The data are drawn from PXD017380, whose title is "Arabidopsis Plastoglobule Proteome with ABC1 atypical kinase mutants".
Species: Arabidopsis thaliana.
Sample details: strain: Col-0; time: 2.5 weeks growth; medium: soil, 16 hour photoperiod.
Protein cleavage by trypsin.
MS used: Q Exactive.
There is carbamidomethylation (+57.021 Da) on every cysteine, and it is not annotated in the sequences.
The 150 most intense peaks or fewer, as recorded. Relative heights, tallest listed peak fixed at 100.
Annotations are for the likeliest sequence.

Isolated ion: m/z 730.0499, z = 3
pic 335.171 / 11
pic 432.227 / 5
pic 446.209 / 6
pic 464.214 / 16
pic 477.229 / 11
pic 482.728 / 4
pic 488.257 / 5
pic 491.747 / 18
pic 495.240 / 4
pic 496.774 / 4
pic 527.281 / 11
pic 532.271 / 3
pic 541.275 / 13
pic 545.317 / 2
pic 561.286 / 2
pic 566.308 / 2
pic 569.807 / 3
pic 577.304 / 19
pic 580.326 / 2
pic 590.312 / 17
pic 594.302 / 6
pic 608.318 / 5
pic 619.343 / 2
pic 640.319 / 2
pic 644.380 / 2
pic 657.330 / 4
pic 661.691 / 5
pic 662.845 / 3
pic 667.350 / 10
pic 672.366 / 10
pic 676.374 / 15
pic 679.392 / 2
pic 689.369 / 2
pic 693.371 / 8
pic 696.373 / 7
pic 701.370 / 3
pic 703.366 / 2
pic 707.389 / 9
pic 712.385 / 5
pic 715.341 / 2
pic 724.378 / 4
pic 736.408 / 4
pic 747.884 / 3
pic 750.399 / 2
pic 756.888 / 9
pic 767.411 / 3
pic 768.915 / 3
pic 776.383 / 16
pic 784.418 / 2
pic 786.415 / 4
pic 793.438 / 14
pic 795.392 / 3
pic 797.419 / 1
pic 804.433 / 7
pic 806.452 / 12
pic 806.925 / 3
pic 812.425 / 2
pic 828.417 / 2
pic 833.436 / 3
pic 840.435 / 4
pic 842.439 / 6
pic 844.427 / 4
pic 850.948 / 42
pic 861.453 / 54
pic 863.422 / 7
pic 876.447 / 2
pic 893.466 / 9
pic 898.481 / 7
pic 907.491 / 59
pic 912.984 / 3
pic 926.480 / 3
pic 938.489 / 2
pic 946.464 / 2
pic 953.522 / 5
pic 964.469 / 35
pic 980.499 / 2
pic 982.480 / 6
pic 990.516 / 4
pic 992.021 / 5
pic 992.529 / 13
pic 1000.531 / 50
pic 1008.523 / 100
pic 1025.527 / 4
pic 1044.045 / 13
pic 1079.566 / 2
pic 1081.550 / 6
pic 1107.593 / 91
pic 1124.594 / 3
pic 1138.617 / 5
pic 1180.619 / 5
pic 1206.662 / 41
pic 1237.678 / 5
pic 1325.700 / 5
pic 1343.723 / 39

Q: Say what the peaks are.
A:
ion	m/z
int(VFGQ)	432.227
y4-H2O	446.209
b4	488.257
b8^2+	491.747
b9-H2O^2+	532.271
b9^2+	541.275
y5	577.304
y12^2+	672.366
y6	676.374
prec-NH3^3+	724.378
y13^2+	736.408
b13-H2O^2+	747.884
b13^2+	756.888
y7-H2O	786.415
y14^2+	793.438
b14-H2O^2+	797.419
y7	804.433
y15-NH3^2+	842.439
y8-NH3	844.427
y15^2+	850.948
y8	861.453
y16-H2O^2+	898.481
y16^2+	907.491
b8-H2O	964.469
b8	982.480
y9-H2O	990.516
y17-NH3^2+	992.021
y17^2+	1000.531
y9	1008.523
y18^2+	1044.045
b9	1081.550
y10	1107.593
b10	1180.619
y11	1206.662
y12-H2O	1325.700
y12	1343.723

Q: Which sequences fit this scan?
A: TSWLDNKHVVFGQVIEGMK (0.99)

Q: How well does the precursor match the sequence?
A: Using the theoretical m/z of 730.0455, one obtains an error of +6.0 ppm.

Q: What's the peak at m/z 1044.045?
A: m/z 1044.045 is due to y18^2+, that is, the last 18 residues (SWLDNKHVVFGQVIEGMK), charge 2+.

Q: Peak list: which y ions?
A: y5, y6, y7, y8, y9, y10, y11, y12, y13, y14, y15, y16, y17 and y18.

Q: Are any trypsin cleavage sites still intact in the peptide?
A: Total missed: 1 (after K7).